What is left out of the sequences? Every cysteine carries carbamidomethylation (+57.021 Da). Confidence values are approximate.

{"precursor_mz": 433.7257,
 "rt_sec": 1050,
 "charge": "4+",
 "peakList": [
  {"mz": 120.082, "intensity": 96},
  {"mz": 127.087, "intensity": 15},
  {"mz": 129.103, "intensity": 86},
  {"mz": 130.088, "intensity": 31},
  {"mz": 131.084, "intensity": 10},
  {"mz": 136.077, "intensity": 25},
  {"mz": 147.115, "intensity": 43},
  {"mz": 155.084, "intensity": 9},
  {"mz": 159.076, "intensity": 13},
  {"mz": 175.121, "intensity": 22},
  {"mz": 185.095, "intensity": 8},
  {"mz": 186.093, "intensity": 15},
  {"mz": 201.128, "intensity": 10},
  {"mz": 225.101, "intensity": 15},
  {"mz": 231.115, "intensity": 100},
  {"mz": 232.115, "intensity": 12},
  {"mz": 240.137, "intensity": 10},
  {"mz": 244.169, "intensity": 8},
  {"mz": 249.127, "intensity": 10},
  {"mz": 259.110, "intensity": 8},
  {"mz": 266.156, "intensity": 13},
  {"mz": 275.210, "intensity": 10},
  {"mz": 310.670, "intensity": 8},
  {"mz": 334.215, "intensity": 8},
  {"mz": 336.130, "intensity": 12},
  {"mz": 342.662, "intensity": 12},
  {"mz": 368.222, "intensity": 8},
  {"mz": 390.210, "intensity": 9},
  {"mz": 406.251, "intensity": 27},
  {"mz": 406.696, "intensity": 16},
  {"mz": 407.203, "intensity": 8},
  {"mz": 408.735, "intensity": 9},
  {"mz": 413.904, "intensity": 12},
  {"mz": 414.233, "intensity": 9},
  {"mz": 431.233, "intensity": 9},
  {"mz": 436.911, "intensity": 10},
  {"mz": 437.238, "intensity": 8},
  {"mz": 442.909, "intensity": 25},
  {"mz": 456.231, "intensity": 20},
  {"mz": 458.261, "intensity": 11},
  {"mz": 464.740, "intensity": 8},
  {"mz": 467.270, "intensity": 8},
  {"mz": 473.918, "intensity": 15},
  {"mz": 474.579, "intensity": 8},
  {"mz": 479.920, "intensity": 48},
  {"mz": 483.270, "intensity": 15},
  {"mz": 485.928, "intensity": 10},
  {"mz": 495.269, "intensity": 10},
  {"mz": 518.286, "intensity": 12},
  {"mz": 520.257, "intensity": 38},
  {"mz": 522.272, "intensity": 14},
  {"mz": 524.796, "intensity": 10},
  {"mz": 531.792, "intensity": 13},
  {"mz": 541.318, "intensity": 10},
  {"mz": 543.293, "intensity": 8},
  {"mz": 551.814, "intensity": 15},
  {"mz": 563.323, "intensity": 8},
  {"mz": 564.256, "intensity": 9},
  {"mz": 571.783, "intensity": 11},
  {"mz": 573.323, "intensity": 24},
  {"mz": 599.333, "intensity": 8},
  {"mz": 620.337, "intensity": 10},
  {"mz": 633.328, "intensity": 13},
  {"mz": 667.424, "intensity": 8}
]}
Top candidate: EFESHLDKLDNEKK (99%)
Mods: none | Molecular formula: C75H118N20O27 | Mass error: +15.1 ppm | Bond coverage: 9 of 13 | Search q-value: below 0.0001 | From protein: N-lysine methyltransferase SMYD2 (SMYD2, Q9NRG4) | Residues: 133-146 | Protein's organism: Homo sapiens | Order not shown by the fragments: E1-F2, D7-L9, N11-E12
Fragment annotation:
120.082  Imm-F
129.103  y1-H2O
147.115  y1
130.088  y1-NH3
442.909  y11^3
551.814  y9^2
633.328  y5
413.904  y10^3
518.286  y4
485.928  y12^3
620.337  y10^2
249.127  a2
275.210  y2
495.269  y8^2
543.293  y9-NH3^2
259.110  b2-H2O

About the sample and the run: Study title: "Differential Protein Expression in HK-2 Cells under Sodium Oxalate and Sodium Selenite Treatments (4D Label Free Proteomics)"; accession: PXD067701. The sample was taken from Homo sapiens. The proteins were cleaved with trypsin. Instrument = Q Exactive; fragmentation = HCD.